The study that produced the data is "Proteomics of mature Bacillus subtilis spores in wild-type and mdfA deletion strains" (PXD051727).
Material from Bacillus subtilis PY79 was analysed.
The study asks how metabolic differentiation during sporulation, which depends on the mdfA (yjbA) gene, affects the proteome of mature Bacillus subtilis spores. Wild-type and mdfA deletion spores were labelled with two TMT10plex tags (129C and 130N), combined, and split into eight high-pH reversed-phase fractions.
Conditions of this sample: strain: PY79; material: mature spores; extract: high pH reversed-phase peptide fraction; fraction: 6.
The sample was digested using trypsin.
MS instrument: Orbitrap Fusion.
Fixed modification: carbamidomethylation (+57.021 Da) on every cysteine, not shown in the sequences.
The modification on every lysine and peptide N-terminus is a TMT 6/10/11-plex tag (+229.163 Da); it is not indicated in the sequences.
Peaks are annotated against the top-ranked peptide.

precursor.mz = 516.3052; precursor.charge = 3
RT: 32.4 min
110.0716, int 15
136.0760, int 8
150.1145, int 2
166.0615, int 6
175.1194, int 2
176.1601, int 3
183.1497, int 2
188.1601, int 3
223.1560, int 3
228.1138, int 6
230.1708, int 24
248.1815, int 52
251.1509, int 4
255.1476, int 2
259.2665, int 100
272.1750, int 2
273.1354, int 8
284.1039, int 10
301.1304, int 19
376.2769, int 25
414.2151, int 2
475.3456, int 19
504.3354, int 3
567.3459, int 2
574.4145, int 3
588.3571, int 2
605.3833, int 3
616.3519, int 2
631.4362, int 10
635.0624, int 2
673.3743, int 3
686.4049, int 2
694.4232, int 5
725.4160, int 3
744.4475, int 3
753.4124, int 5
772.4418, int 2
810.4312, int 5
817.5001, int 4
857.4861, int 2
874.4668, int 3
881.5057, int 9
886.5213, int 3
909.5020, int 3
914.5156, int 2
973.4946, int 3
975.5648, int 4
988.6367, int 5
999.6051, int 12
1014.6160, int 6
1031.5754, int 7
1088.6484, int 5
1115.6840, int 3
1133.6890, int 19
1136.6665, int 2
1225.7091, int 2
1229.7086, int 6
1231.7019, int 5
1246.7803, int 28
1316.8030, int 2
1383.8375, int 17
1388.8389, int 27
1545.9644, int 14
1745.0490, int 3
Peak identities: Imm-H = 110.0716, Imm-Y = 136.0760, tag ion = 230.1708, y(1) = 376.2769, y(2) = 475.3456, y(3) = 574.4145, y(4) = 631.4362, y(6) = 817.5001, y(7)-18 = 886.5213, b(7) = 973.4946, y(8)-18 = 999.6051, y(9)-18 = 1136.6665
Interpretation: YHLSGEGVVK
Confidence: 99%
PTMs: only the fixed ones
Elemental formula: C65[13C]8H117N15[15N]2O19
Error: +1.1 ppm
Intensity explained: 23%
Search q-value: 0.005
Source protein: Enolase (eno, P37869)
Neutral mass: 1545.894 Da